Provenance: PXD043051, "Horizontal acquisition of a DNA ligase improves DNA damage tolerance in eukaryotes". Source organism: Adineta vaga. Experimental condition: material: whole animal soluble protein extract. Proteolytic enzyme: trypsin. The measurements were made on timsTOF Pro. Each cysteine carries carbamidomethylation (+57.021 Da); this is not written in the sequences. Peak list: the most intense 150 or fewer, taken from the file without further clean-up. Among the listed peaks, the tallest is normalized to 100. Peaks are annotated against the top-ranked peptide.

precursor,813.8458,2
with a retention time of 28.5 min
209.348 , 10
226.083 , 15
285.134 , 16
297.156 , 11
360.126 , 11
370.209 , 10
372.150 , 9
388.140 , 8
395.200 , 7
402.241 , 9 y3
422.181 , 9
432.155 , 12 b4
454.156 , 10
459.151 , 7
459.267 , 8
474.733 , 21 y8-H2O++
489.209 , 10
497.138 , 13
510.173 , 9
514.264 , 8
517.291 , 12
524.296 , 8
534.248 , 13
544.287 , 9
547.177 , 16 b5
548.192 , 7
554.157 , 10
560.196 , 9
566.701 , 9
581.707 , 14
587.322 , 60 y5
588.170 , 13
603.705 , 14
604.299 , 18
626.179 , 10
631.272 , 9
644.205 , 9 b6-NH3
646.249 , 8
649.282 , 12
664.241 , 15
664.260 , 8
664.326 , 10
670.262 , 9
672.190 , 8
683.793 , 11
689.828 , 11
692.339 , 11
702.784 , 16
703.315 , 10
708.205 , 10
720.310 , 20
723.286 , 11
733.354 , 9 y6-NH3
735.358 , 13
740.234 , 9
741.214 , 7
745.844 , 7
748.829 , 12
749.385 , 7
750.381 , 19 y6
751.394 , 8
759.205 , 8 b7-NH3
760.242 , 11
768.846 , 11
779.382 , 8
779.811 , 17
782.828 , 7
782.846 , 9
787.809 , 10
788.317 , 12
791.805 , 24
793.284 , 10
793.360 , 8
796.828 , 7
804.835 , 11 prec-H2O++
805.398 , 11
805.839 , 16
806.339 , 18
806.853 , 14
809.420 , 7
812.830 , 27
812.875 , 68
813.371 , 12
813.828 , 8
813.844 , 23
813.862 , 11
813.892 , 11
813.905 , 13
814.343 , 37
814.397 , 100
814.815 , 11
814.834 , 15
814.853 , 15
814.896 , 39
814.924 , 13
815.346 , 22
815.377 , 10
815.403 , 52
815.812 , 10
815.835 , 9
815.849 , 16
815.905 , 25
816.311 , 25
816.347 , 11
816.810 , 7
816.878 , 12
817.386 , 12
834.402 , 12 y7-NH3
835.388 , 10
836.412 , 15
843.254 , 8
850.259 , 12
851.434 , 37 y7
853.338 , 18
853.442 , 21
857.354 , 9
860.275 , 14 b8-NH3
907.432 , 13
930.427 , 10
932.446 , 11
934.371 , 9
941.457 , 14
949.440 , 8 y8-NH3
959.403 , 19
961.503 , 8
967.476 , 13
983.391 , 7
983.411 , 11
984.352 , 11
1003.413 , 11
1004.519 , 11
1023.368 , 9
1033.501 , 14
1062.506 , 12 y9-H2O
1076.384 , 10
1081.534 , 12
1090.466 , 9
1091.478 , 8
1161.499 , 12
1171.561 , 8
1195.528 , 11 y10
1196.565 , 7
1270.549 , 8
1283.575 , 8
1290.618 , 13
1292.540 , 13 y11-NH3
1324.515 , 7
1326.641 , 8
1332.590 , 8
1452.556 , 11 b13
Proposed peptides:
1) MGENDNDTYANINR, 99%
Modifications: none; Precursor error: +1.9 ppm; Intensity explained: 14%; Backbone bonds with an ion: 7 of 13; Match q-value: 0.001; Precursor neutral mass: 1625.677 Da; Termini: one end was not made by the enzyme; Order taken from the database: M1-N4, N6-D7, A10-N11, I12-N13